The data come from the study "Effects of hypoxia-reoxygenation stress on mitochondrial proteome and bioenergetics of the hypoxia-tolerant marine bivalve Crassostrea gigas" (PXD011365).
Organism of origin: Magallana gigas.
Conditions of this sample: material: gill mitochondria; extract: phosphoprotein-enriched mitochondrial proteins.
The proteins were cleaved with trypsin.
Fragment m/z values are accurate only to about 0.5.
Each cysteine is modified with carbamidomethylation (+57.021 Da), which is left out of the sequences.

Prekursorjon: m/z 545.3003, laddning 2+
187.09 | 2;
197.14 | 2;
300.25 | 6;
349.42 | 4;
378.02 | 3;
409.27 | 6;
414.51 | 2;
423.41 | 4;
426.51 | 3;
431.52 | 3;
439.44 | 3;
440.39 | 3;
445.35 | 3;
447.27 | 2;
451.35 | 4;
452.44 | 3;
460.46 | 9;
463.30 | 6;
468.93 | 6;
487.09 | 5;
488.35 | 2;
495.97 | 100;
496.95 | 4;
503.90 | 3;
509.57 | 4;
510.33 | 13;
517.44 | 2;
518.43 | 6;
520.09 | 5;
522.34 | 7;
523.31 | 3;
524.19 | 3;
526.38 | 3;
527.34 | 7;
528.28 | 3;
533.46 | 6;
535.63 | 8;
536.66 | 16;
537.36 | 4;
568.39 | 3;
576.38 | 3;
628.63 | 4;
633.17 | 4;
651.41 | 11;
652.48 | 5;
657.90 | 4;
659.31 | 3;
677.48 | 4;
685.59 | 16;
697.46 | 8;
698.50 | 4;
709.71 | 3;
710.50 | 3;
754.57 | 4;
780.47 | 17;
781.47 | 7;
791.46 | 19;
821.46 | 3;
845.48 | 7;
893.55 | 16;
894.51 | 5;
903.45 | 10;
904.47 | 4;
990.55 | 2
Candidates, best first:
* VPIEELYAR (0.99)
Mods: none; Molecular formula: C50H80N12O15; Theoretical neutral mass: 1088.5866 Da; Bond coverage: 6 of 8; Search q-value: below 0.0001
Peaks accounted for: y8++ 495.97, y6 780.47, y7 893.55, parent-H2O++ 536.66, y5 651.41, y4 522.34, y6 isotope 781.47, y3 409.27, y7 isotope 894.51, y5 isotope 652.48, b4 439.44, y4 isotope 523.31, b5 568.39, y8 990.55, b2 197.14